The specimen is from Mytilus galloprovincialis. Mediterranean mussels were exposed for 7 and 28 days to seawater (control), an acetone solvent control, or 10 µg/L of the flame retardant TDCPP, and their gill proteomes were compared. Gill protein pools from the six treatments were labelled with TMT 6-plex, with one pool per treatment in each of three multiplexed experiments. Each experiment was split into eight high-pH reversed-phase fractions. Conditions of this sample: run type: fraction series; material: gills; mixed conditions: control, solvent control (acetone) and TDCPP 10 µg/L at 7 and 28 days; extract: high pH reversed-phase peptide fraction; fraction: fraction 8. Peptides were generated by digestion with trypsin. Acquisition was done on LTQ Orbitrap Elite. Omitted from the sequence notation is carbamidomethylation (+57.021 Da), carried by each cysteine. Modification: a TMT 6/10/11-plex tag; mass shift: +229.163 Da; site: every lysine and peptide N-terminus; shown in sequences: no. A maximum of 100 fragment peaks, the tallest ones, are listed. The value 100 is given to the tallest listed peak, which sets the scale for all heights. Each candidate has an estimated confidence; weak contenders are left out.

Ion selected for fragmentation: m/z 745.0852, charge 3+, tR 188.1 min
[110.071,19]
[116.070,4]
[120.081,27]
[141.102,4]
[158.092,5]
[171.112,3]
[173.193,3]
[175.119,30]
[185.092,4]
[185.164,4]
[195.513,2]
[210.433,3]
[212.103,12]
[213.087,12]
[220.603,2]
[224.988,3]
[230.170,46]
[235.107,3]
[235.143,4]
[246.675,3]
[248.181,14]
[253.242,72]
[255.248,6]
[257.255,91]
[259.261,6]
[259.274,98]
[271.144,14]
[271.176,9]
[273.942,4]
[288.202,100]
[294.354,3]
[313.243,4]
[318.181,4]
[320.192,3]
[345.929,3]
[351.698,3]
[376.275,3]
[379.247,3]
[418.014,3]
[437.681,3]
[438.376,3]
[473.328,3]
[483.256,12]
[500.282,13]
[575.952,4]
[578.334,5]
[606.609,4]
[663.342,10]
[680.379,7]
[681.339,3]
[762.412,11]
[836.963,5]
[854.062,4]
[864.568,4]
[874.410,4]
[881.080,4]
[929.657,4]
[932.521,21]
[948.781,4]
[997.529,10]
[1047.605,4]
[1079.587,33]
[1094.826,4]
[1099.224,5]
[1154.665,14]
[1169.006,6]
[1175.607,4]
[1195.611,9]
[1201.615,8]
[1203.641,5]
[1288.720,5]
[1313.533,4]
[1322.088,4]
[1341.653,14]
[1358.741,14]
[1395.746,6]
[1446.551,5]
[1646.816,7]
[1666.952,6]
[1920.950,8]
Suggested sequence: KGTFFDFGIVYPDLR
Confidence in the match: near certain
Elemental formula: C102[13C]8H163N21[15N]2O26
Precursor mass error: -0.5 ppm
Matched intensity: 38%
Bond coverage: 9 of 14
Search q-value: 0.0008
Taxon: Mytilus galloprovincialis
Neutral mass: 2232.234 Da
Order not shown by the fragments: G2-D6, P12-D13
Interpreted peaks: 175.119 (y1), 288.202 (y2), 500.282 (y4), 663.342 (y5), 762.412 (y6), 932.521 (y8), 1079.587 (y9), 1646.816 (y14), 1154.665 (b6), 1358.741 (b8), 158.092 (y1-NH3), 271.176 (y2-NH3), 483.256 (y4-NH3), 318.181 (FGI internal), 120.081 (immonium F), 230.170 (intact tag)